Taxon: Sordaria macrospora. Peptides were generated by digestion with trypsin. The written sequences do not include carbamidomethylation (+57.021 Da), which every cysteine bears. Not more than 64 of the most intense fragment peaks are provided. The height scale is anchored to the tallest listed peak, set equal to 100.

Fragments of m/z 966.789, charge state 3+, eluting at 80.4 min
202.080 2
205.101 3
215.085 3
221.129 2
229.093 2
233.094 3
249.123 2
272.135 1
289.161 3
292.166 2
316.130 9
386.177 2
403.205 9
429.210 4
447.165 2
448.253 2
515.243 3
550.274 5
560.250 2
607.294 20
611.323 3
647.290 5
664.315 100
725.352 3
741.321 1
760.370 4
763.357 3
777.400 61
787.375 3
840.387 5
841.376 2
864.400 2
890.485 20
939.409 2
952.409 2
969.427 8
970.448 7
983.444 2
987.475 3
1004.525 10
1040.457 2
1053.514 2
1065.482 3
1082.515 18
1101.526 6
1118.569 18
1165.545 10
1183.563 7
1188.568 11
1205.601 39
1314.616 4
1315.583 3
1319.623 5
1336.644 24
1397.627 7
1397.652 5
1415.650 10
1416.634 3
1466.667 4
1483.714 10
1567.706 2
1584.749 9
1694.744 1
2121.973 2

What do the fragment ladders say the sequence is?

The precursor at m/z 966.789, charge 3+, has a neutral mass of 2897.345 Da.

Stepping through the y ions from the C-terminus, beginning from water plus a proton (19.018):
y2 289.161: +270.143 = a mass that would fit N + R
y3 403.205: +114.044 = N
y4 550.274: +147.069 = F
y5 607.294: +57.020 = G
y6 664.315: +57.021 = G
y7 777.400: +113.085 = L/I
y8 890.485: +113.085 = L/I
y9 1004.525: +114.040 = N
y10 1118.569: +114.044 = N
y11 1205.601: +87.032 = S
y12 1336.644: +131.043 = M
y13 1483.714: +147.070 = F
y14 1584.749: +101.035 = T
Difference between MH+ and the last y ion: 1313.60 = an open gap

b ions in order from the N-terminus, measured from a proton (1.007):
b 448.253: +447.246 = an open gap
b 611.323: +163.070 = Y
b 725.352: +114.029 = N
b 840.387: +115.035 = D
b 969.427: +129.040 = E
b 1082.515: +113.088 = L/I
b 1183.563: +101.048 = T
b 1314.616: +131.053 = M
b 1415.650: +101.034 = T
b 2121.973: +706.323 = an open gap

These singly charged ions give only part of the sequence: (447.246 Da)YNDELTMTFMSNNLLGGFN(270.143 Da). Leu and Ile weigh the same, so both are written L.

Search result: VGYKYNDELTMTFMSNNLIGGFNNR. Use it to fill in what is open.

Gap 447.246 -> VGYK (447.248)
Gap 270.143 -> NR (270.144)
Total: 2897.348 Da calculated, 2897.345 Da from the precursor.

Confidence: 0.99
Matched peaks: int(SN) (202.080); int(TM-CO) (205.101); int(TM-H2O) (215.085); int(TF-CO) (221.129); int(NN) (229.093); int(TM) (233.094); int(TF) (249.123); y2-NH3 (272.135); y2 (289.161); a3 (292.166); y3-NH3 (386.177); y3 (403.205); int(SNNL) (429.210); int(MSNN) (447.165); b4 (448.253); y4 (550.274); y5 (607.294); b5 (611.323); y6-NH3 (647.290); y6 (664.315); b6 (725.352); y7-NH3 (760.370); y7 (777.400); b7 (840.387); y8 (890.485); b16-NH3(2+) (939.409); b8-NH3 (952.409); b8 (969.427); y9 (1004.525); b9-NH3 (1065.482); b9 (1082.515); y10 (1118.569); b10-H2O (1165.545); b10 (1183.563); y11-NH3 (1188.568); y11 (1205.601); b11 (1314.616); y12-NH3 (1319.623); y12 (1336.644); b12-H2O (1397.652); b12 (1415.650); y13-NH3 (1466.667); y13 (1483.714); y14 (1584.749); b18 (2121.973)